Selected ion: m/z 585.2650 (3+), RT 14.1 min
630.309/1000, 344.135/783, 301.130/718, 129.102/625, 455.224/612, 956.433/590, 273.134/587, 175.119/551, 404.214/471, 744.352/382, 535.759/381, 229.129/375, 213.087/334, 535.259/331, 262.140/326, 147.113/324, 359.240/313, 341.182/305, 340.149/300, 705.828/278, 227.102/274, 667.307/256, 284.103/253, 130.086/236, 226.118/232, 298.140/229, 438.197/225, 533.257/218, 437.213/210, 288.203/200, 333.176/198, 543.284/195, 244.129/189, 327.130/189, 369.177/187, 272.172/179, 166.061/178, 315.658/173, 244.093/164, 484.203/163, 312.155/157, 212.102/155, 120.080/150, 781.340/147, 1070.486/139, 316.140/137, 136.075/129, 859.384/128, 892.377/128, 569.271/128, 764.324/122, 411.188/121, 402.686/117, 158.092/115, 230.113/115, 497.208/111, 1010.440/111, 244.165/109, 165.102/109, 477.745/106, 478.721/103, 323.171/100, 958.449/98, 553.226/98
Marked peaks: {"y1 +K": 147.113, "y2 +D": 262.140, "y3 +A": 333.176, "y4 +A": 404.214, "y5 +E": 533.257, "y6 +P": 630.309, "y6++": 315.658, "y7 +N": 744.352, "y8 +D": 859.384, "y9 +P": 956.433, "y9++": 478.721, "y13++": 705.828, "b2 +[Carbamyl]-YH": 344.135, "b8": 1010.440, "y1-H2O": 129.102, "y1-NH3": 130.086, "y2-H2O": 244.129, "b8-NH3++": 497.208, "a2": 316.140, "PEA internal": 298.140, "NPD internal": 327.130, "PDK internal": 341.182, "PEAA internal": 369.177, "PDKN internal": 455.224, "PEAAD internal": 484.203, "PDNPE internal": 553.226, "PDKNPD internal": 667.307, "Imm-Y": 136.075}
First choice: [Carbamyl]-YHPDKNPDNPEAADK
Reliability: 99%
Mods: carbamylation on the N-terminus
Elemental formula: C74H108N22O28
Mass error: +1.6 ppm
Matched intensity: 51%
Backbone bonds with an ion: 10 of 14
From protein: DnaJ homolog subfamily C member 5 (DNAJC5, Q9H3Z4)
Species: Homo sapiens
Residues whose order the peaks leave open: Y1-H2, P3-N6

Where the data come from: The sample material stems from Homo sapiens. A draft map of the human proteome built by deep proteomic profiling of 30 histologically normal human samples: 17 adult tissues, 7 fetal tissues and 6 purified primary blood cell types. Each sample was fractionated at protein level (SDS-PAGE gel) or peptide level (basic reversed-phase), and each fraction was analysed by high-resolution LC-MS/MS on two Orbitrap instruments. Protease: trypsin. Fragmentation was done with HCD.